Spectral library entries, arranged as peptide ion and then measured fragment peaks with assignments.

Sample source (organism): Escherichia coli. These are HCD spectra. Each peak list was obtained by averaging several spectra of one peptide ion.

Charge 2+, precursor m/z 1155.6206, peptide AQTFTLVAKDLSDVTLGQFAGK
[8.0000,1],[175.1196,24],
[197.1290,14] "int. TL-H2O",[200.1040,36] "b2",
[200.1396,10] "int. AK",[204.1350,27] "y2",
[211.1442,11],[215.1392,17] "int. TL",
[229.1558,23],[230.1141,22] "int. QT",
[261.1242,31],[275.1720,38] "y3",
[283.1411,20] "b3-H2O",[301.1521,31] "b3",
[350.1735,22] "int. TFT",[422.2410,58] "y4",
[430.2101,17] "b4-H2O",[445.2447,19],
[531.2567,18] "b5-H2O",[549.2660,14] "b5",
[550.2959,13] "y5",[562.3247,13],
[607.3198,69] "y6",[626.3334,18],
[644.3416,31] "b6-H2O",[662.3539,26] "b6",
[720.4054,31] "y7",[743.4103,25] "b7-H2O",
[814.4544,14] "b8-H2O",[821.4536,47] "y8",
[832.4562,18] "b8",[852.4840,26],
[920.5242,38] "y9",[1035.5490,17] "y10",
[1056.0803,16] "y20^2",[1075.5778,28] "b10",
[1122.5837,36] "y11",[1146.6146,35] "prec-H2O^2",
[1188.6700,18] "b11",[1235.6715,33] "y12",
[1350.6963,61] "y13",[1390.7268,21] "b13",
[1391.7360,22] "b13 iso1",[1478.7899,60] "y14",
[1489.7764,18],[1549.8281,100] "y15",
[1590.8535,13] "b15",[1648.8953,57] "y16",
[1761.9829,26] "y17",[1863.0284,21] "y18"
How sure: near certain

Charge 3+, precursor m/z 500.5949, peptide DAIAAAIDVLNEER
[110.0719,18],[115.0872,17] "int. AA-CO",
[116.0713,34],[120.0813,36],
[129.1028,14],[136.0761,13],
[141.0662,8],[143.0820,26] "int. AA",
[143.1183,10],[157.1341,27],
[159.0770,45] "a2",[169.0978,22],
[175.1196,44] "y1",[183.1500,12],
[185.1653,11],[187.0719,35] "b2",
[187.1082,18] "int. DV-CO",[197.1290,11],
[201.1238,9] "int. ID-CO",[211.1449,13],
[214.1191,27] "int. AAA",[215.1030,7] "int. DV",
[228.1350,7] "int. LN",[229.1186,11] "int. ID",
[254.1506,6],[258.1093,9],
[299.2086,9],[300.1562,40] "b3",
[304.1623,39] "y2",[329.1464,22],
[371.1931,26] "b4",[400.1828,13],
[433.2055,17] "y3",[485.2738,8] "a6",
[513.2676,32] "b6",[530.2225,15] "y4-NH3",
[547.2481,100] "y4",[558.2163,8],
[643.3070,8] "y5-NH3",[660.3318,80] "y5",
[759.4017,28] "y6",[874.4283,57] "y7",
[987.5123,11] "y8"
How sure: near certain